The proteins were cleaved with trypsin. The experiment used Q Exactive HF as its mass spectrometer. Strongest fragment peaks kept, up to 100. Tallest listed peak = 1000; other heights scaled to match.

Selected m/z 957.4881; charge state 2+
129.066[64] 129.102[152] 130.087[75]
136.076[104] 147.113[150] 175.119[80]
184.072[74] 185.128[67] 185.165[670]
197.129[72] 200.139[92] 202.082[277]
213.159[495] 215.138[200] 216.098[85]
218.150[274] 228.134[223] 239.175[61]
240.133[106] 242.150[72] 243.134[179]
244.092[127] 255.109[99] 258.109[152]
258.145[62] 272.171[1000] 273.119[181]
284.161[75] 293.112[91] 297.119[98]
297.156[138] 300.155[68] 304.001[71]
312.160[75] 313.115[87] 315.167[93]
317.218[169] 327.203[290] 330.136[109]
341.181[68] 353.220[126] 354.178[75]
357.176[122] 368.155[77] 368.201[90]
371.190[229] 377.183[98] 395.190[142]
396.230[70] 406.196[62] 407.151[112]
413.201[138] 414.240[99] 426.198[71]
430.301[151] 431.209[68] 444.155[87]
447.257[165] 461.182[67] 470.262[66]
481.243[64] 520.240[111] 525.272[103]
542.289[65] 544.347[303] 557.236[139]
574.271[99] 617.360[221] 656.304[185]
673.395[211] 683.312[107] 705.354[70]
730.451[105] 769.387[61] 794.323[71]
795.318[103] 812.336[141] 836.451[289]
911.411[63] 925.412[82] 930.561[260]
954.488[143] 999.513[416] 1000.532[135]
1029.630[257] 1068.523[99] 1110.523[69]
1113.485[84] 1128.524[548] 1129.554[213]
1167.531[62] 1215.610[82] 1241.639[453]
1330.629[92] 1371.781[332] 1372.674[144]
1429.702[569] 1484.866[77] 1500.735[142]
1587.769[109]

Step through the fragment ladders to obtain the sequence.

The precursor m/z of 957.4881 at charge 2+ translates to a neutral mass of 1912.962 Da.

y ions read from the C-terminal end; the starting point is water plus a proton (19.018):
y1 147.113: +128.095 = K
y2 218.150: +71.037 = A
y3 317.218: +99.068 = V
y4 430.301: +113.083 = L/I
y5 544.347: +114.046 = N
y7 836.451: +292.104 = a gap, perhaps E + Y
y8 999.513: +163.062 = Y
y10 1241.639: +242.126 = a gap, perhaps E + L/I, or K + N
y11 1372.674: +131.035 = M
y12 1429.702: +57.028 = G
y13 1500.735: +71.033 = A
y14 1587.769: +87.034 = S
Taking the last y ion from MH+ leaves 326.20 = unidentified residues

We read the b series from the N-terminus, starting from a proton (1.007):
b2 213.159: +212.152 = a gap, perhaps L/I + V
b3 327.203: +114.044 = N
b(n) 542.289: +215.086 = a gap, perhaps N + T, or Q + S

Combined: [212.152 Da]NSAGM[242.126 Da]Y[292.104 Da]NLVAK. These steps give only the mass of each gap. Any L could be I.

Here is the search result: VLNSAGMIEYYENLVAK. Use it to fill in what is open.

212.152: VL, 212.152 by calculation
242.126: IE, 242.127 by calculation
292.104: YE, 292.106 by calculation
The peptide's calculated mass is 1912.960 Da.

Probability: 0.99
Peaks accounted for: {"185.165": "a2", "1429.702": "y12", "213.159": "b2", "1241.639": "y10", "999.513": "y8", "544.347": "y5", "327.203": "b3", "836.451": "y7", "218.150": "y2", "656.304": "b7-NH3", "273.119": "internal NSA", "317.218": "y3", "129.102": "y1-H2O", "430.301": "y4", "147.113": "y1", "1372.674": "y11", "1500.735": "y13", "297.156": "internal LNS-H2O", "357.176": "internal ENL", "520.240": "internal YENL", "1587.769": "y14", "136.076": "imm. Y", "255.109": "internal NSA-H2O", "315.167": "internal LNS", "200.139": "y2-H2O", "216.098": "internal SAG", "130.087": "y1-NH3", "542.289": "b6", "406.196": "internal IEY", "769.387": "b8-NH3"}